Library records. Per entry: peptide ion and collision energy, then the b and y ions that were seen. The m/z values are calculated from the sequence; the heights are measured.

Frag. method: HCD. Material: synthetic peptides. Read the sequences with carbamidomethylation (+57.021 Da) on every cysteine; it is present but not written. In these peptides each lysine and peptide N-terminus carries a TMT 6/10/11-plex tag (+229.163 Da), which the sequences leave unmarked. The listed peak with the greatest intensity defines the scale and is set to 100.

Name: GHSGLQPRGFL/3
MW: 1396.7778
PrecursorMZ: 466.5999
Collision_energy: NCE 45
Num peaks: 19
132.102 15 y1
212.629 95 b2^2
256.145 54 b3^2
279.170 5 y2
284.656 68 b4^2
287.192 84 b1
341.198 5 b5^2
424.251 100 b2
492.293 12 y4
511.283 28 b3
531.804 4 b8^2
568.304 78 b4
589.346 74 y5
681.388 11 b5
717.404 18 y6
809.447 5 b6
830.488 5 y7
887.510 6 y8
974.542 2 y9

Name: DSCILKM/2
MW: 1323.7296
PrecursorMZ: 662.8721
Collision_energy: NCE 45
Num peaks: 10
150.058 2 y1
345.197 91 b1
432.229 28 b2
507.316 28 y2
592.260 100 b3
620.400 19 y3
705.344 41 b4
733.484 5 y4
818.428 20 b5
980.547 5 y6

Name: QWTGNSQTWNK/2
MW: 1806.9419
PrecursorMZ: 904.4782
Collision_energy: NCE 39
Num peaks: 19
358.229 100 b1
376.276 42 y1
490.319 32 y2
544.308 25 b2
645.356 16 b3
676.398 20 y3
702.377 9 b4
777.446 13 y4
816.420 11 b5
903.452 7 b6
992.536 5 y6
1031.511 6 b7
1106.579 2 y7
1132.558 4 b8
1163.601 5 y8
1264.648 4 y9
1318.638 1 b9
1432.681 1 b10
1450.728 3 y10

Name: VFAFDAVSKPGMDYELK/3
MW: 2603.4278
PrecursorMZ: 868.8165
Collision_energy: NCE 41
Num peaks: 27
329.239 100 b1
376.276 67 y1
476.307 61 b2
489.360 48 y2
547.344 48 b3
591.307 1 y8^2
618.402 17 y3
694.413 16 b4
712.421 15 b9^2
769.936 4 y9^2
781.466 41 y4
789.458 2 b11^2
809.440 75 b5
813.452 4 y10^2
862.987 2 y11^2
880.477 36 b6
896.493 10 y5
898.505 7 y12^2
912.492 8 b13^2
979.545 20 b7
1029.553 2 y14^2
1058.545 2 b15^2
1065.071 1 y15^2
1066.577 11 b8
1084.555 11 y7
1181.607 46 y8
1625.897 1 y10

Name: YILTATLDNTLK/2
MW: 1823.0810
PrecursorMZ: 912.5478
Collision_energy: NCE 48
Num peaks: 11
376.276 27 y1
393.234 100 b1
489.360 9 y2
506.318 42 b2
590.407 4 y3
619.402 19 b3
704.450 5 y4
720.449 11 b4
791.486 5 b5
819.477 2 y5
892.534 3 b6